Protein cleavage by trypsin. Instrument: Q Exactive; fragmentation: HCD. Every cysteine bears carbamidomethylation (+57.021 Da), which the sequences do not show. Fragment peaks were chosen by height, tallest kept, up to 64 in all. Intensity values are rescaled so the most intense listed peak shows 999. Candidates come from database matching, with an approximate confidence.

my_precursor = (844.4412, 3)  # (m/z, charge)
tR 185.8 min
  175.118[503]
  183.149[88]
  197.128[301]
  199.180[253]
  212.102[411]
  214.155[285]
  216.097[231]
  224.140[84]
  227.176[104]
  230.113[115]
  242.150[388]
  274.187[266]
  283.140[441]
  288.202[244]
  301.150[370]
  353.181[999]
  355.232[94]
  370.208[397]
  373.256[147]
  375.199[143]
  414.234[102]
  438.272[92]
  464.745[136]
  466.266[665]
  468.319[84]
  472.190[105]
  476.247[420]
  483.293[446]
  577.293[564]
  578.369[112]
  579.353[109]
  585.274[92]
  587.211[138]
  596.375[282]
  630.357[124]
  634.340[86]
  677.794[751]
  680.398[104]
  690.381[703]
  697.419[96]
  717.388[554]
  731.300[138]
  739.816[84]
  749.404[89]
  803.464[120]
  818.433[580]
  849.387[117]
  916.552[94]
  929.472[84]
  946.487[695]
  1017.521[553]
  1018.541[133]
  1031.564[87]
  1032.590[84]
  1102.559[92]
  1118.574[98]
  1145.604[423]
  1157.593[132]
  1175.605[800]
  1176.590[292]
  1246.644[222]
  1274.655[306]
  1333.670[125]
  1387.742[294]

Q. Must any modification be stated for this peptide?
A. Modifications to report: none.

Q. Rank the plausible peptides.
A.
  QLQLITSQATNSAGTAQTSQEVVR [confident, 99%]

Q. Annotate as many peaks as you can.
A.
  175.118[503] y1
  183.149[88] unassigned
  197.128[301] unassigned
  199.180[253] LI-CO internal
  212.102[411] QT-H2O internal
  214.155[285] a2
  216.097[231] SQ internal
  224.140[84] b2-H2O
  227.176[104] LI internal
  230.113[115] QT internal
  242.150[388] b2
  274.187[266] y2
  283.140[441] QAT-H2O internal
  288.202[244] unassigned
  301.150[370] QAT internal
  353.181[999] b3-NH3
  355.232[94] LQL internal
  370.208[397] b3
  373.256[147] y3
  375.199[143] unassigned
  414.234[102] unassigned
  438.272[92] unassigned
  464.745[136] y8-H2O++
  466.266[665] b4-NH3
  468.319[84] LQLI internal
  472.190[105] unassigned
  476.247[420] unassigned
  483.293[446] b4
  577.293[564] unassigned
  578.369[112] b5-H2O
  579.353[109] b5-NH3
  585.274[92] unassigned
  587.211[138] unassigned
  596.375[282] b5
  630.357[124] y5
  634.340[86] unassigned
  677.794[751] unassigned
  680.398[104] b6-NH3
  690.381[703] unassigned
  697.419[96] b6
  717.388[554] y6
  731.300[138] unassigned
  739.816[84] unassigned
  749.404[89] unassigned
  803.464[120] unassigned
  818.433[580] y7
  849.387[117] unassigned
  916.552[94] unassigned
  929.472[84] y8-NH3
  946.487[695] y8
  1017.521[553] y9
  1018.541[133] unassigned
  1031.564[87] unassigned
  1032.590[84] unassigned
  1102.559[92] unassigned
  1118.574[98] y10
  1145.604[423] unassigned
  1157.593[132] y11-H2O
  1175.605[800] y11
  1176.590[292] unassigned
  1246.644[222] y12
  1274.655[306] unassigned
  1333.670[125] y13
  1387.742[294] unassigned

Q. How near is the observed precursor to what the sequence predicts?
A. Calculated m/z 844.4402 implies an error of +1.2 ppm.

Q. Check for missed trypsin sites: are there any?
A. Zero missed sites.